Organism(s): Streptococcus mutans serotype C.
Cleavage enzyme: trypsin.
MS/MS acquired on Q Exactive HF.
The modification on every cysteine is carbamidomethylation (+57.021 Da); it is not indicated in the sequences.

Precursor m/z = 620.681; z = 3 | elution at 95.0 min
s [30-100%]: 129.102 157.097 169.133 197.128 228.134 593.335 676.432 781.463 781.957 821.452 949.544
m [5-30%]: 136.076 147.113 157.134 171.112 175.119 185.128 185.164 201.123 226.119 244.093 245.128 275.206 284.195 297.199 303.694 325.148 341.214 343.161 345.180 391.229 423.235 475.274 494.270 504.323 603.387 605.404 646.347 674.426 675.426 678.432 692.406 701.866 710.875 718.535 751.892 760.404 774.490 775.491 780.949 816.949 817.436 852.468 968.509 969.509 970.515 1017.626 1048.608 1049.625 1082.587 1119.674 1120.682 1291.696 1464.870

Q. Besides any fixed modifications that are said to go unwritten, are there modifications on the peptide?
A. No.

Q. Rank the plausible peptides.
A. GVALVENEVKEVVAFTR
Reliability: 0.99

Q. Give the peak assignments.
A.
| m/z | ion |
|---|---|
| 129.102 | a2 |
| 157.097 | b2 |
| 157.134 | internal-AL-CO |
| 171.112 | internal-VA |
| 175.119 | y1 |
| 185.128 | internal-AL |
| 228.134 | b3 |
| 244.093 | internal-EN |
| 284.195 | internal-VAL |
| 325.148 | internal-VEN-H2O |
| 341.214 | b4 |
| 343.161 | internal-VEN |
| 423.235 | y3 |
| 475.274 | y8++ |
| 494.270 | y4 |
| 593.335 | y5 |
| 646.347 | y11++ |
| 692.406 | y6 |
| 701.866 | y12-H2O++ |
| 710.875 | y12++ |
| 751.892 | y13-NH3++ |
| 760.404 | y13++ |
| 816.949 | y14++ |
| 821.452 | y7 |
| 852.468 | y15++ |
| 949.544 | y8 |
| 1048.608 | y9 |
| 1291.696 | y11 |

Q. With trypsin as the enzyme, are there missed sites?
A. No cut occurred after K10, so the count is 1.

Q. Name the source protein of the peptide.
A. Penicillin-binding protein 2b (pbp2b, Q8DVA0), residues 78 to 94.